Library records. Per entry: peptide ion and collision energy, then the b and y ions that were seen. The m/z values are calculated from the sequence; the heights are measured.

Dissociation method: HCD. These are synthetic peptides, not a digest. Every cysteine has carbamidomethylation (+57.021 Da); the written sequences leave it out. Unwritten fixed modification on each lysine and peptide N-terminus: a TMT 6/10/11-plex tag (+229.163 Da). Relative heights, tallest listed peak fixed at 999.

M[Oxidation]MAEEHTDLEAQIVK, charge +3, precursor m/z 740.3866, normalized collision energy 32
- 1432.629,10 b10
- 1245.725,80 y9
- 1190.502,20 b8
- 1144.677,140 y8
- 1075.475,20 b7
- 1029.651,120 y7
- 974.427,60 b6
- 922.442,20 b14^2
- 916.567,330 y6
- 872.908,90 b13^2
- 837.368,260 b5
- 816.366,270 b12^2
- 787.524,559 y5
- 752.336,400 b11^2
- 716.818,639 b10^2
- 716.487,450 y4
- 708.326,130 b4
- 691.896,40 y10^2
- 652.297,340 b9^2
- 595.755,999 b8^2
- 588.428,579 y3
- 579.283,30 b3
- 538.241,180 b7^2
- 508.246,20 b2
- 487.717,230 b6^2
- 475.344,889 y2
- 377.206,20 b1
- 376.276,569 y1

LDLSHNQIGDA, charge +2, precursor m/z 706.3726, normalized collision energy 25
- 661.849,270 b10^2
- 658.397,80 b4
- 604.335,90 b9^2
- 575.825,250 b8^2
- 571.365,30 b3
- 519.282,999 b7^2
- 458.281,50 b2
- 455.253,330 b6^2
- 398.232,80 b5^2
- 375.187,20 y4
- 343.254,20 b1
- 205.082,10 y2

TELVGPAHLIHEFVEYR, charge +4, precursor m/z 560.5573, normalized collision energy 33
- 1205.631,60 y9
- 1092.547,120 y8
- 979.463,140 y7
- 897.524,40 b7
- 842.404,120 y6
- 833.939,40 y14^2
- 784.404,340 y13^2
- 763.930,40 b12^2
- 755.894,130 y12^2
- 729.434,210 b5
- 713.362,200 y5
- 707.367,100 y11^2
- 699.409,50 b11^2
- 672.413,120 b4
- 671.849,210 y10^2
- 630.879,120 b10^2
- 603.319,40 y9^2
- 574.337,360 b9^2
- 573.345,999 b3
- 566.293,180 y4
- 558.645,30 b13^3
- 556.295,30 y14^3
- 546.777,20 y8^2
- 523.272,210 y13^3
- 517.795,130 b8^2
- 509.622,90 b12^3
- 504.265,140 y12^3
- 490.235,80 y7^2
- 471.914,10 y11^3
- 467.225,140 y3
- 466.608,60 b11^3
- 460.260,559 b2
- 448.235,40 y10^3
- 338.182,250 y2
- 331.218,30 b1
- 283.650,10 y4^2
- 175.119,50 y1

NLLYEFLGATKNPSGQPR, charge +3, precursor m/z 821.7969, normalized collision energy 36
- 1730.939,55 y14
- 1601.896,92 y13
- 1454.828,130 y12
- 1351.746,55 b10
- 1341.744,500 y11
- 1284.722,92 y10
- 1250.698,111 b9
- 1213.685,185 y9
- 1179.661,148 b8
- 1145.136,296 b17^2
- 1122.640,296 b7
- 1112.637,259 y8
- 1096.609,333 b16^2
- 1060.589,278 y17^2
- 1032.580,111 b15^2
- 1009.556,629 b6
- 1004.047,518 y16^2
- 960.553,37 b13^2
- 947.505,647 y15^2
- 912.027,462 b12^2
- 865.973,333 y14^2
- 862.487,925 b5
- 855.006,222 b11^2
- 801.452,647 y13^2
- 755.379,333 y7
- 733.445,462 b4
- 727.917,222 y12^2
- 671.375,481 y11^2
- 642.865,166 y10^2
- 641.337,666 y6
- 607.346,222 y9^2
- 570.381,999 b3
- 556.822,148 y8^2
- 544.284,74 y5
- 457.297,833 b2
- 400.230,37 y3
- 344.213,777 b1
- 272.172,314 y2
- 175.119,389 y1

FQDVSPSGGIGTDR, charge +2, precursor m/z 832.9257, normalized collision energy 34
- 1490.732,200 b13
- 1288.613,160 y13
- 1274.658,50 b11
- 1217.636,90 b10
- 1160.554,170 y12
- 1104.552,120 b9
- 1047.531,70 b8
- 1045.527,709 y11
- 990.509,70 b7
- 946.459,350 y10
- 859.427,270 y9
- 806.425,450 b5
- 719.393,300 b4
- 675.342,60 y7
- 620.324,999 b3
- 505.297,220 b2
- 448.215,50 y4
- 377.239,360 b1
- 175.119,669 y1

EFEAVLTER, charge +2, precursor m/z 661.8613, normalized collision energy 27
- 1148.604,270 b8
- 1019.561,120 b7
- 964.510,320 y8
- 918.513,340 b6
- 817.441,110 y7
- 805.429,579 b5
- 706.361,340 b4
- 688.399,320 y6
- 635.324,390 b3
- 617.362,60 y5
- 518.293,70 y4
- 506.281,120 b2
- 405.209,60 y3
- 359.213,440 b1
- 304.162,60 y2
- 175.119,999 y1

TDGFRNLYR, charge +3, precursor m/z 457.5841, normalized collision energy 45
- 650.335,90 b4
- 565.309,290 y4
- 520.767,40 y8^2
- 503.266,460 b3
- 463.254,240 y7^2
- 460.743,140 b6^2
- 451.266,140 y3
- 446.245,659 b2
- 403.722,150 b5^2
- 338.182,210 y2
- 331.218,210 b1
- 226.137,60 y3^2
- 175.119,999 y1

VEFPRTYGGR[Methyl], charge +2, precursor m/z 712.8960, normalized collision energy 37
- 1236.657,230 b9
- 1096.553,110 y9
- 967.511,130 y8
- 858.503,70 b5
- 820.442,170 y7
- 618.832,120 b9^2
- 605.350,769 b3
- 567.289,180 y5
- 548.780,110 y9^2
- 484.259,699 y8^2
- 466.241,100 y4
- 458.281,999 b2
- 410.725,240 y7^2
- 329.239,659 b1
- 189.135,999 y1